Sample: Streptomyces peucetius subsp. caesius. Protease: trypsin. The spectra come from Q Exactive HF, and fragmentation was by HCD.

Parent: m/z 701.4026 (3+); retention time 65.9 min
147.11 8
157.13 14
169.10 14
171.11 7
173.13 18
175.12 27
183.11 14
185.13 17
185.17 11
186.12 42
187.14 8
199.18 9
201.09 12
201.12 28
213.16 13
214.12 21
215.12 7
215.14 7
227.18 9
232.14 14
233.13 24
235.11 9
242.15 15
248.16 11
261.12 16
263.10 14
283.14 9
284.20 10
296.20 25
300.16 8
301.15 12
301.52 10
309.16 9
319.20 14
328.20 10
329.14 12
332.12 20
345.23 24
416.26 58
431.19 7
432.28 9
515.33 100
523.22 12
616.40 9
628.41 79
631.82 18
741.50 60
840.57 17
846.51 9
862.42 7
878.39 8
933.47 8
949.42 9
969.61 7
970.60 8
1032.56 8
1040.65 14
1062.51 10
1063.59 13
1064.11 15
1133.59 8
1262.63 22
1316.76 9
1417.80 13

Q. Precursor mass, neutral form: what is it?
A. Evaluating 3 × (m/z − 1.00728) gives 2101.186 Da.

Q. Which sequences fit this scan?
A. VTLADGKTFEAEVLLVAIGR (confidence 99%)

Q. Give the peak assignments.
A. 175.12 = y1; 232.14 = y2; 345.23 = y3; 416.26 = y4; 515.33 = y5; 628.41 = y6; 741.50 = y7; 840.57 = y8; 969.61 = y9; 1040.65 = y10; 1316.76 = y12; 1417.80 = y13; 201.12 = b2; 1133.59 = b11; 1262.63 = b12; 631.82 = b12^2; 328.20 = y3-NH3; 183.11 = b2-H2O; 296.20 = b3-H2O; 173.13 = a2; 157.13 = int LA-CO; 171.11 = int VA; 185.13 = int LA; 185.17 = int VL-CO; 186.12 = int GK; 187.14 = int TL-CO; 199.18 = int LL-CO; 201.09 = int EA; 213.16 = int VL; 215.14 = int TL; 227.18 = int LL; 242.15 = int AIG; 284.20 = int LVA; 300.16 = int LAD; 301.15 = int DGK

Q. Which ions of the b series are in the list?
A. b2, b11 and b12.